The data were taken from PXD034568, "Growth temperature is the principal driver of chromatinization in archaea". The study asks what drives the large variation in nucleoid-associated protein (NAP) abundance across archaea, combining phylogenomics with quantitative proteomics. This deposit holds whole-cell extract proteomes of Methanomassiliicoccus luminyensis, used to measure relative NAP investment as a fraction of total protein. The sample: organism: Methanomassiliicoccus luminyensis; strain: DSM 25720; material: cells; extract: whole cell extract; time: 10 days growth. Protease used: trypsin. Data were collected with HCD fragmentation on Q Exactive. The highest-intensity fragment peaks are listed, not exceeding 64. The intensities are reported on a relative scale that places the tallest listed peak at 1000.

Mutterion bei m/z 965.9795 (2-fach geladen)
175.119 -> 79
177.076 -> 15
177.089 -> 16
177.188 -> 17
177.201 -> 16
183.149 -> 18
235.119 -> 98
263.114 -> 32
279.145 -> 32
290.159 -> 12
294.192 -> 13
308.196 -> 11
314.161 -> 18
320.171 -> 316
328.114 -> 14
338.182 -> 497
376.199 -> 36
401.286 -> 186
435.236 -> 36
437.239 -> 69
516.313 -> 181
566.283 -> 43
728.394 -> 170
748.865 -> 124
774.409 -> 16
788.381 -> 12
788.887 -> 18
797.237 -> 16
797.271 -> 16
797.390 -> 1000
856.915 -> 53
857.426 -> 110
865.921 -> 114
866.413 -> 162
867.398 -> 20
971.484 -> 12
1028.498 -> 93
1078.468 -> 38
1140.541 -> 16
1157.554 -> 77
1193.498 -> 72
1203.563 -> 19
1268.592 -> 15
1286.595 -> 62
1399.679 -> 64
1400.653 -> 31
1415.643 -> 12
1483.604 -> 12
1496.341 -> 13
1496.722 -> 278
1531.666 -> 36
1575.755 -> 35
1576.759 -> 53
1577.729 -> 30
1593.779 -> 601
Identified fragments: y1 +R = 175.12 | y3 +LI = 401.29 | y4 +D = 516.31 | y6 +PD = 728.39 | y8 +NE = 971.48 | y9 +G = 1028.50 | y11 +EE = 1286.60 | y12 +L = 1399.68 | y13 +P = 1496.72 | y13(2+) = 748.87 | y14 +P = 1593.78 | y14(2+) = 797.39 | y15(2+) +H = 865.92 | b3 +SIH = 338.18 | b4 +P = 435.24 | b7 +PLE = 774.41 | b11 = 1203.56 | b13 +PD = 1415.64 | y14-H2O = 1575.76 | y14-NH3 = 1576.76 | y14-H2O(2+) = 788.38 | y15-H2O(2+) = 856.92 | b3-H2O = 320.17 | HP internal = 235.12 | PPL internal = 308.20 | PDD internal = 328.11 | PPLE internal = 437.24 | PPLEE internal = 566.28 | y14-H2O(2+)+i = 788.89
Peptide call: SIHPPLEEGNEPDDLIR (confident, 99%)
Mass error: +0.6 ppm; Matched intensity: 83%; Cleavages seen: 12 of 16; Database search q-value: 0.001; Protein match: Methyl-coenzyme M reductase subunit gamma (MMINT_15650, R9T7E3); Residues: 54-70; Order not shown by the fragments: S1-I2, N10-E11, P12-D13